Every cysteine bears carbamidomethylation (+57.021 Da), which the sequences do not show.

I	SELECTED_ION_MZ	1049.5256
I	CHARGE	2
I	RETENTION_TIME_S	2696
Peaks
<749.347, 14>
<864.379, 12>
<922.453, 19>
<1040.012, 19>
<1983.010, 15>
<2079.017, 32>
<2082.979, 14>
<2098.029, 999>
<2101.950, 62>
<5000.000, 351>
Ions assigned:
749.347 b7
864.379 b8
922.453 y8
1983.010 y18
2098.029 precursor
Putative peptide: DKAAEAYDAIKPTVDEAYK (60%)
Neutral mass: 2097.037 Da

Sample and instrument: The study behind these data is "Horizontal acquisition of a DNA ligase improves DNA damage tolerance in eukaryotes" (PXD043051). The sample originates from Adineta vaga. Conditions of this sample: material: whole animal soluble protein extract. The sample was digested using trypsin. The measurements were made on timsTOF Pro.